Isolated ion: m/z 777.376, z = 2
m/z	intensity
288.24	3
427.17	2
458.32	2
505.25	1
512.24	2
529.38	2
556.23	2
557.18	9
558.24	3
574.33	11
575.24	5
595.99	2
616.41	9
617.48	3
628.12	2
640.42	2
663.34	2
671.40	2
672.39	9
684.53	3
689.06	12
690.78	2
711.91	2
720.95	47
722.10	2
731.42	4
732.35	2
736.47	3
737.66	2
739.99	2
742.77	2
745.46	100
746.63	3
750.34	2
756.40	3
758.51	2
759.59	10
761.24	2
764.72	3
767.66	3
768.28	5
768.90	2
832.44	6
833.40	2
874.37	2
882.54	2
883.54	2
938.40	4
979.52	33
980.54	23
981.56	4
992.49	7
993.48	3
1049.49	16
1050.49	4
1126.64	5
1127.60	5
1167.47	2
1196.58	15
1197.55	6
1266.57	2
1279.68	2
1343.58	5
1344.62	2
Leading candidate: LPM(+15.99)FGC(+57.02)TDSAAVLR
Confidence in the match: very high
Elemental formula: C66H108N18O21S2
Theoretical neutral mass: 1552.7378 Da
Bond coverage: 12 of 13
Protein match: Ribulose bisphosphate carboxylase small subunit, chloroplastic (RBCS, A0A8T2U6E3)
Residues: 124-137
Order not fixed by the main ion series: L13-R14
Annotation:
y2	288.24
y4	458.32
y5	529.38
y6	616.41
y7	731.42
y8	832.44
y9	992.49
y10	1049.49
y11	1196.58
y12	1343.58
y12++	672.39
y13++	720.95
b4	505.25
b8	938.40
b11	1167.47
b12	1266.57
y5-NH3	512.24
y6 M+1	617.48
y7 M+1	732.35
y8 M+1	833.40
y9 M+1	993.48
y10 M+1	1050.49
y11 M+1	1197.55
y12 M+1	1344.62

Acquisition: The sample originates from Ceratopteris richardii. Sample details: run type: fraction series; material: frond extract; extract: native extract, size exclusion chromatography. The digest was prepared with trypsin. The data come from Orbitrap Fusion. Fragments were measured at unit resolution, so match them within 0.5 m/z.